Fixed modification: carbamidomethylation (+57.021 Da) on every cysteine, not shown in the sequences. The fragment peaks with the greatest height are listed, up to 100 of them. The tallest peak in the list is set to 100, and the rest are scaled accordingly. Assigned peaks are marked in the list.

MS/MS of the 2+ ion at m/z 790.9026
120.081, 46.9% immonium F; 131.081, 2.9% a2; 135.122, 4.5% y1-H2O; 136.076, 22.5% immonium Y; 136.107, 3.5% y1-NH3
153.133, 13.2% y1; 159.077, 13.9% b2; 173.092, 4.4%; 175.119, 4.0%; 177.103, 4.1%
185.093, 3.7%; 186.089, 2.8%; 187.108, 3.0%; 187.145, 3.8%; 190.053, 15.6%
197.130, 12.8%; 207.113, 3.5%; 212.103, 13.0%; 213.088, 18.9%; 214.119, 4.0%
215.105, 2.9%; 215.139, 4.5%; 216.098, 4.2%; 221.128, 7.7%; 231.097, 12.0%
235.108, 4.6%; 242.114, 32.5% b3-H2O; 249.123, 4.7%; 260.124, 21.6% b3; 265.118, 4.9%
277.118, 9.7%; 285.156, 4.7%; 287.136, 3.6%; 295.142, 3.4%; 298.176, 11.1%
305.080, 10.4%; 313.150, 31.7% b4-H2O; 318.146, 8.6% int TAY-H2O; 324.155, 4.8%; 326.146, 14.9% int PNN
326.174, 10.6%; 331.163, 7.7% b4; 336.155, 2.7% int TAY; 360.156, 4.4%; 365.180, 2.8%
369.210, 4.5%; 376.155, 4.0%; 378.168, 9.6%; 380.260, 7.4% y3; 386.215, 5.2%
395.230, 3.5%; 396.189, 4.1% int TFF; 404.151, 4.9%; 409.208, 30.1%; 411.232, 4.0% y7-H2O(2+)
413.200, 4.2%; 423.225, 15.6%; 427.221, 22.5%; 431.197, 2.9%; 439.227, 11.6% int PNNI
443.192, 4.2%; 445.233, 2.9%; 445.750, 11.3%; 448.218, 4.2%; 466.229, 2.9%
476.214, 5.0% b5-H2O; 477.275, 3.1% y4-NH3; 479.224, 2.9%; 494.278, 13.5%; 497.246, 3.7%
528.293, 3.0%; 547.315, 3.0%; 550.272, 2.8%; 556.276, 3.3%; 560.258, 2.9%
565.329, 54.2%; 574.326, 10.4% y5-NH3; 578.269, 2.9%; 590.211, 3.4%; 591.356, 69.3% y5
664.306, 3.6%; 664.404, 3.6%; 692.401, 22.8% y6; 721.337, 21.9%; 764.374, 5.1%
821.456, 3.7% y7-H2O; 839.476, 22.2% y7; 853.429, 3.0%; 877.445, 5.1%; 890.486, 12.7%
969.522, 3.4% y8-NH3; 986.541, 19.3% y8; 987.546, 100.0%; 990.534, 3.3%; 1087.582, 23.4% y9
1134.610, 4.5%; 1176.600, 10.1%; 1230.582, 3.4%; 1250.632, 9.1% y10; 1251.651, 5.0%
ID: TGTAYTFFTPNNIK[Label:13C(6)]
Confidence: 90%
Close rivals: -
Modified residues: a heavy SILAC label on K14
Elemental formula: C67[13C]6H107N17O22
Matched intensity: 42%
Bond coverage: 10 of 13
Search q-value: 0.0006
Stretches of unproven order: T1-G2, P10-N11, N12-I13

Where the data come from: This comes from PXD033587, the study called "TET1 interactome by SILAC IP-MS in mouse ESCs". The material is from Mus musculus. Recorded for this sample: material: embryonic stem cells; silac mix: Tet1 FLAG IP (light) vs empty vector IP (heavy). The peptides come from proteins digested with trypsin. Run on LTQ Orbitrap Velos, fragmented with HCD.